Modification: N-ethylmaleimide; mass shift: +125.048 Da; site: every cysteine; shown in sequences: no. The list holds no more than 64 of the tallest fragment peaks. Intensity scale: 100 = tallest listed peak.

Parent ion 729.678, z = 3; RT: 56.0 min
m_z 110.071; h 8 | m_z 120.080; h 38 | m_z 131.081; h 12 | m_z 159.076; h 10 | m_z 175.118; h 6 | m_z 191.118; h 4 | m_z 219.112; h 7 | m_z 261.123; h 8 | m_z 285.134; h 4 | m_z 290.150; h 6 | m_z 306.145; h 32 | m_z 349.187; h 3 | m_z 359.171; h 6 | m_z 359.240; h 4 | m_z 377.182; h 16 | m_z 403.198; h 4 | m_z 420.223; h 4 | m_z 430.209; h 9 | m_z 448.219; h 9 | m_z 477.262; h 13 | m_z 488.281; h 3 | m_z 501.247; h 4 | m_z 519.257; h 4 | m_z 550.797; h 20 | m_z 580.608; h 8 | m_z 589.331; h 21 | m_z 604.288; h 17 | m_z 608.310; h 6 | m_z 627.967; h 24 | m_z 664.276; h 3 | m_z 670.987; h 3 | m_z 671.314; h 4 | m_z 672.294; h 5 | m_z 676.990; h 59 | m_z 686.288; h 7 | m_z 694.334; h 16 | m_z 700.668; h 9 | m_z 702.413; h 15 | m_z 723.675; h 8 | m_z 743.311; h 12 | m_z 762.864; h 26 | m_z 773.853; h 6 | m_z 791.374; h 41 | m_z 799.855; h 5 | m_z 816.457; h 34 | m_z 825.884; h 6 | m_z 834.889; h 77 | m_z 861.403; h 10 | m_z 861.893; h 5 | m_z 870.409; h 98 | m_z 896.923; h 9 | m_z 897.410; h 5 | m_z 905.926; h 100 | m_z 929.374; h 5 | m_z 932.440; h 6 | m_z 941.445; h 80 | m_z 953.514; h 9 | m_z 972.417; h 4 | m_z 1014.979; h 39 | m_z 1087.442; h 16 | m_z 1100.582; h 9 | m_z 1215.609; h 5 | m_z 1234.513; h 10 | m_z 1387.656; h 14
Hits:
1. SAFAAASGHGDDFHNITELAR (99%)
Elemental formula: C94H139N29O32
Calculated monoisotopic mass: 2186.0141 Da
Matched intensity: 94%
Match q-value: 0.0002
Residues the ladder does not order: G10-D11, L19-A20
Peaks accounted for: 110.071 (imm(H)), 120.080 (imm(F)), 131.081 (a2), 159.076 (b2), 175.118 (y1), 191.118 (internal-AF-CO), 219.112 (internal-AF), 285.134 (internal-FH), 290.150 (internal-AFA), 306.145 (b3), 349.187 (a4), 359.171 (b4-H2O), 359.240 (y3), 377.182 (b4), 420.223 (a5), 430.209 (b5-H2O), 448.219 (b5), 477.262 (y8 2+), 488.281 (y4), 501.247 (b6-H2O), 519.257 (b6), 550.797 (y9 2+), 589.331 (y5), 608.310 (y10 2+), 627.967 (y18 3+), 676.990 (y19 3+), 686.288 (b14 2+), 694.334 (y12 2+), 700.668 (y20 3+), 702.413 (y6), 723.675 (precursor-H2O 3+), 743.311 (b15 2+), 762.864 (y13 2+), 791.374 (y14 2+), 799.855 (b16 2+), 816.457 (y7), 825.884 (y15-H2O 2+), 834.889 (y15 2+), 861.403 (y16-H2O 2+), 861.893 (y16-NH3 2+), 870.409 (y16 2+), 896.923 (y17-H2O 2+), 897.410 (y17-NH3 2+), 905.926 (y17 2+), 932.440 (y18-H2O 2+), 941.445 (y18 2+), 953.514 (y8), 972.417 (b11), 1014.979 (y19 2+), 1087.442 (b12), 1100.582 (y9), 1215.609 (y10), 1234.513 (b13), 1387.656 (y12)

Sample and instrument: Organisms in this study: Yarrowia lipolytica and Rhodotorula toruloides. Digestion enzyme: trypsin. Spectra were acquired by HCD fragmentation.